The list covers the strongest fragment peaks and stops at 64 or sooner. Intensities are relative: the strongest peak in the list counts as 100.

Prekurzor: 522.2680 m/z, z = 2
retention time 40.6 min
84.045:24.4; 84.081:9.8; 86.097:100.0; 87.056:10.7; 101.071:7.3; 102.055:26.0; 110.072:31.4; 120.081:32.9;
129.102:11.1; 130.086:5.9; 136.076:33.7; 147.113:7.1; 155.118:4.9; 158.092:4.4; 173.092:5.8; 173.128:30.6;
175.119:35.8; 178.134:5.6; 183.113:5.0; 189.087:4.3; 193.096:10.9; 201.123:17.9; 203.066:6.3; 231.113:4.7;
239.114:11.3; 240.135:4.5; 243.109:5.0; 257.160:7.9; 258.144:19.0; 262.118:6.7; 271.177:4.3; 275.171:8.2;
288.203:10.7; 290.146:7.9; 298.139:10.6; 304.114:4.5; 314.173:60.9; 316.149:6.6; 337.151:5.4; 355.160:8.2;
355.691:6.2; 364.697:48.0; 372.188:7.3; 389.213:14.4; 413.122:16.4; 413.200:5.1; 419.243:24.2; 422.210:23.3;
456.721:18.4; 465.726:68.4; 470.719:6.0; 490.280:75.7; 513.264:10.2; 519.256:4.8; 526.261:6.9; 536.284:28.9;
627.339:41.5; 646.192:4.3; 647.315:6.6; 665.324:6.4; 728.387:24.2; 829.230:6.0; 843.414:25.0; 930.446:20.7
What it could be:
- LSDTHAMLR | 0.99
Modifications: none | Elemental formula: C43H74N14O14S | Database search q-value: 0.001 | Protein match: Fructan beta-(2,6)-fructosidase (sacC, D8DUL1) | Protein positions: 28-36 | Species: Segatella baroniae | Cleavage: one end was not made by the enzyme
Ions assigned: 86.10 imm L/I; 490.28 y4; 465.73 y8++; 314.17 y5++; 364.70 y6++; 627.34 y5; 175.12 y1; 110.07 imm H; 173.13 a2; 843.41 y7; 419.24 y3; 728.39 y6; 422.21 y7++; 930.45 y8; 456.72 y8-H2O++; 201.12 b2; 239.11 int TH; 288.20 y2; 298.14 b3-H2O; 513.26 prec-H2O++; 316.15 b3; 203.07 int SD; 355.69 y6-H2O++; 183.11 b2-H2O; 304.11 int SDT; 158.09 y1-NH3; 271.18 y2-NH3

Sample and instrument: The analysed material came from Segatella baroniae B14. The sample: strain: B14; material: cells; medium: M2-B. The peptides result from digestion with trypsin. Which instrument and fragmentation? Q Exactive HF and HCD.